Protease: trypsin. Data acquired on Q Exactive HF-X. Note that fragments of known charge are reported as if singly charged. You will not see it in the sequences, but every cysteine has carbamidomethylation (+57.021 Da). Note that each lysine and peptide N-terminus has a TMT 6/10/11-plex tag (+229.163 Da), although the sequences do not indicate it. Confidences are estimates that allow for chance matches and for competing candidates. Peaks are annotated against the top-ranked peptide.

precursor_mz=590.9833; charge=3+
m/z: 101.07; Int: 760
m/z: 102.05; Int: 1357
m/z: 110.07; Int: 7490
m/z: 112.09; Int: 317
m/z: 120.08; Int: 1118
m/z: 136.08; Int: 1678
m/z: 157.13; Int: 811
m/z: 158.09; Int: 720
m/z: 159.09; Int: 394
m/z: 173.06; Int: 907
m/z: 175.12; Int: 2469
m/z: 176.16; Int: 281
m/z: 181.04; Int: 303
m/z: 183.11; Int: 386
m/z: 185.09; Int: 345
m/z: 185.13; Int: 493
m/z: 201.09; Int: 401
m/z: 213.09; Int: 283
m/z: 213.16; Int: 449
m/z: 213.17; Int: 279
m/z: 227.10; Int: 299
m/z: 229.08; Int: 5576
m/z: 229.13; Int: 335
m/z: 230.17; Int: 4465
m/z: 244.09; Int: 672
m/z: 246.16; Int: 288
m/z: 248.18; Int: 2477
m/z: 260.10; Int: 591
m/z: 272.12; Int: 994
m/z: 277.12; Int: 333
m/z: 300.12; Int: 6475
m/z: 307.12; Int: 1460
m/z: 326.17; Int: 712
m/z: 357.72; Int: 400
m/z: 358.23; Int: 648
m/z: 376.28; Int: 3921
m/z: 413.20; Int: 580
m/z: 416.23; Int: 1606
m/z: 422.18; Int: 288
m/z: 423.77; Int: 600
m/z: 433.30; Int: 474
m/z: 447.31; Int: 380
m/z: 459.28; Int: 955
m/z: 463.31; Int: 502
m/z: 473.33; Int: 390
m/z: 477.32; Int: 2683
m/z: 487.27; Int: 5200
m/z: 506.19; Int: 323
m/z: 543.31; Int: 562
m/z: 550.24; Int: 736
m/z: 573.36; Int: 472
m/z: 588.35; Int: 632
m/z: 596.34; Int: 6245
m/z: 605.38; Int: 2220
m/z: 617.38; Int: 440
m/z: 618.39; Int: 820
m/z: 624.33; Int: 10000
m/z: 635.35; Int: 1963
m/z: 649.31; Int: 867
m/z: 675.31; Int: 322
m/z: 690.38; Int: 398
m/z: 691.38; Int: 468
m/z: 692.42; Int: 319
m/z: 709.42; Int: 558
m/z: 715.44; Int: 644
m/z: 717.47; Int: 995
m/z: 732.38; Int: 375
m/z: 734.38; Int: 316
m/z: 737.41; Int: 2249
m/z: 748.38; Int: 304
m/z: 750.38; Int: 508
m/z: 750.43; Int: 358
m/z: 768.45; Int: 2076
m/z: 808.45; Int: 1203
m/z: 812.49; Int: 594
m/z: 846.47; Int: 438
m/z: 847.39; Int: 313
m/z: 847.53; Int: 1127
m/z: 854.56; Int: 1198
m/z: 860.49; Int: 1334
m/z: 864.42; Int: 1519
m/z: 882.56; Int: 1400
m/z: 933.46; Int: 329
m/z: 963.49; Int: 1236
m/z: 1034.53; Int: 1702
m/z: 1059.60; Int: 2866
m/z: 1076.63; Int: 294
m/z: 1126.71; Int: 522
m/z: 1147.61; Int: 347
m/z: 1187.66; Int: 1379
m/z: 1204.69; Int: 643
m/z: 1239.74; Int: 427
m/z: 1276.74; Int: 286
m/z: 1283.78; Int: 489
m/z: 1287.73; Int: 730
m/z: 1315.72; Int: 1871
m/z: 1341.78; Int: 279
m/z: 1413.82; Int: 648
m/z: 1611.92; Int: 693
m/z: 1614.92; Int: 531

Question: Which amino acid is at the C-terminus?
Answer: Arginine, R.

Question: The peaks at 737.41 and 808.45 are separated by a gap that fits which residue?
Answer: The gap amounts to 71.04; the matching residue is alanine (A) at residue mass 71.04.

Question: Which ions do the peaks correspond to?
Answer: y1 175.12, y2 246.16, y5 635.35, y6 750.38, y7 864.42, y8 963.49, y9 1034.53, y10 1147.61, b2 416.23, b3 487.27, b4 624.33, b5 737.41, b6 808.45, y1-NH3 158.09, y2-NH3 229.13, y7-NH3 847.39, a3 459.28, a4 596.34, a5 709.42, int. NDFE 506.19, immonium E 102.05, immonium H 110.07, immonium R-NH3 112.09, immonium F 120.08, cleaved tag 230.17

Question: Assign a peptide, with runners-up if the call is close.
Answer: {"GEAHLAVNDFELAR": "99%"}